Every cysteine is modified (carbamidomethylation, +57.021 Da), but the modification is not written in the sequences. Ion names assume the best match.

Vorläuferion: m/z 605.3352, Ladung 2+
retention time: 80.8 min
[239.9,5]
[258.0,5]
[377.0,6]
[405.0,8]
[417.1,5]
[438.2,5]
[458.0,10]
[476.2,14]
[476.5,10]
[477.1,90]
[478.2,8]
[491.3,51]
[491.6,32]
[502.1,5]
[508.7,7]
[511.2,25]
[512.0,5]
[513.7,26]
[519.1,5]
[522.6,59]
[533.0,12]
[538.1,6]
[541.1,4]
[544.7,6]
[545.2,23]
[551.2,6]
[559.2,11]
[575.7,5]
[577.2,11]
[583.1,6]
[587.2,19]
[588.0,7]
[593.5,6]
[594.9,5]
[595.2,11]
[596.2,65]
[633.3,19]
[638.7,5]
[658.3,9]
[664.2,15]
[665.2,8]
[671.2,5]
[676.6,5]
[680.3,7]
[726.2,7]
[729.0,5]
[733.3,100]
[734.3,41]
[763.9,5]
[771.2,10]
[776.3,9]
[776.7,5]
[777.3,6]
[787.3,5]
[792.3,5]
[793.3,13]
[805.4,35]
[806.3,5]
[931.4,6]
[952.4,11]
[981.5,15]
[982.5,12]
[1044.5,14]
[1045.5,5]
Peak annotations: 477.1 [y4] | 633.3 [y5 +R] | 734.3 [y6 +T] | 805.4 [y7 +A] | 952.4 [y8 +F] | 258.0 [b3 +GSL] | 405.0 [b4 +F] | 476.2 [b5 +A] | 577.2 [b6 +T] | 733.3 [b7 +R] | 931.4 [b9 +PT] | 1044.5 [b10 +L] | 522.6 [b10^2] | 787.3 [y7-H2O] | 559.2 [b6-H2O] | 596.2 [precursor-H2O^2] | 478.2 [y4+i] | 806.3 [y7+i] | 1045.5 [b10+i]
Peptide: GSLFATRPTLF
Probability: 0.99
Modifications: none; Precursor error: +0.4 ppm; Matched intensity: 53%; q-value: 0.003; Neutral mass: 1208.656 Da; Specificity: one end was not made by the enzyme

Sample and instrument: In terms of species, the sample is from Rhizobium cf. leguminosarum. Sample conditions: material: whole cell lysate; treatment: sulfoquinovose. Peptides were generated by digestion with trypsin. Fragment spectra were generated by CID and measured on LTQ Orbitrap Elite. Fragment m/z values are accurate only to about 0.5.